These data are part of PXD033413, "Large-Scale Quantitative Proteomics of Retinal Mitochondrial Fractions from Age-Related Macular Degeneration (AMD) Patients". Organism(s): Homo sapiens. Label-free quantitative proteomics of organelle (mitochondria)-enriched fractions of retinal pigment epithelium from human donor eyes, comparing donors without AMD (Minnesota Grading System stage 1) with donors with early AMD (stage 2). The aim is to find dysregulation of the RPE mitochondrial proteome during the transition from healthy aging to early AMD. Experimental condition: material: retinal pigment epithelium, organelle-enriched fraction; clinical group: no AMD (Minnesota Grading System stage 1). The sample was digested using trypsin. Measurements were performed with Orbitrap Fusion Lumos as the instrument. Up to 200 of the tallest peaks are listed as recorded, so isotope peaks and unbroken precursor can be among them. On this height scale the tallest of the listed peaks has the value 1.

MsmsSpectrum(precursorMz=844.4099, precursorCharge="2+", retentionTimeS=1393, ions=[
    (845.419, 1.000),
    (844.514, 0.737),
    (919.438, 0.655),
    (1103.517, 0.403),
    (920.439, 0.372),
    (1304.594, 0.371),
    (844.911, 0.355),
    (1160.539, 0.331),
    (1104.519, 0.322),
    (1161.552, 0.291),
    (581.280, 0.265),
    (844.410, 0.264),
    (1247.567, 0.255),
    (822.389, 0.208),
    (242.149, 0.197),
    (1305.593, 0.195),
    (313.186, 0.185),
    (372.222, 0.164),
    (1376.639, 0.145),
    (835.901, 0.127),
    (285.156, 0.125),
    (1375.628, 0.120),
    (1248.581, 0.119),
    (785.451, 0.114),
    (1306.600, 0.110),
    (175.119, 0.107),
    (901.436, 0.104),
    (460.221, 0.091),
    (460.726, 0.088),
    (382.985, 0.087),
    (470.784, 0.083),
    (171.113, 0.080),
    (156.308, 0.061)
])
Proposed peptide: VAAAAGSGPSPPGSPGHDR [0.99]
Mods: none | Calculated mass: 1686.8074 Da | Error: -1.3 ppm | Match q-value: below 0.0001 | Source protein: Phosphatidylinositol 4-kinase type 2-alpha (PI4K2A, Q9BTU6) | Organism: Homo sapiens | Precursor neutral mass: 1686.805 Da
Peak assignments: 175.12 [y1], 581.28 [y5], 822.39 [y8], 919.44 [y9], 460.22 [y9(2+)], 1103.52 [y11], 1160.54 [y12], 1247.57 [y13], 1304.59 [y14], 1375.63 [y15], 171.11 [b2], 242.15 [b3], 313.19 [b4], 835.90 [precursor-17(2+)], 844.41 [precursor(2+)], 285.16 [AAAA internal], 460.73 [y9(2+) isotope], 844.91 [precursor(2+) isotope], 920.44 [y9 isotope], 1104.52 [y11 isotope], 1161.55 [y12 isotope], 1305.59 [y14 isotope], 1306.60 [y14 2nd isotope], 1376.64 [y15 isotope]